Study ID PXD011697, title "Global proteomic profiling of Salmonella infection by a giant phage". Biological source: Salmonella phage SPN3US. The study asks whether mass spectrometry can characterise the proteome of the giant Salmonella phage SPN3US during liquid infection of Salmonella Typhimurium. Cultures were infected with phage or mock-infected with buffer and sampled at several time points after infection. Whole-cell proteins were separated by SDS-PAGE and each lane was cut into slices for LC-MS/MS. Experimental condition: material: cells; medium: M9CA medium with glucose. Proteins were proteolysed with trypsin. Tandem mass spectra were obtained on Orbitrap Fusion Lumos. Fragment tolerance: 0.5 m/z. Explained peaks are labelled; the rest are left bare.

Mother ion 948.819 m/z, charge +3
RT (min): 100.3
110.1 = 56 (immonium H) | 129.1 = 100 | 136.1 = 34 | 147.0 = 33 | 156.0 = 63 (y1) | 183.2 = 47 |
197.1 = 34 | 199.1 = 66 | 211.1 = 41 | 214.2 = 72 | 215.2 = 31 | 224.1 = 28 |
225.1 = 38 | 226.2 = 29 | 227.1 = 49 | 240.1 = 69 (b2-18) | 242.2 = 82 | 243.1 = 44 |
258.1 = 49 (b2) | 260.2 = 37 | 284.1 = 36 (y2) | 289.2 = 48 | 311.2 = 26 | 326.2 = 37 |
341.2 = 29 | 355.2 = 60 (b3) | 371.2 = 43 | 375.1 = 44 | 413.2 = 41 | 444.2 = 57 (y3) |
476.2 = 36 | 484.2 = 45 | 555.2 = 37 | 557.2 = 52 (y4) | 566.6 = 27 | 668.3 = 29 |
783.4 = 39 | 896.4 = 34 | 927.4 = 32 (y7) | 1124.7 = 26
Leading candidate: EQPAGIHPTWTVASLSELEQLLC[Carbamidomethyl]KH, probable
Modifications: carbamidomethylation on C23; Elemental formula: C126H198N34O39S; Share of listed intensity explained: 27%; Cleavages seen: 7 of 24; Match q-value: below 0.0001; Precursor neutral mass: 2843.435 Da; Order not shown by the fragments: E1-Q2, A4-L18, E19-L21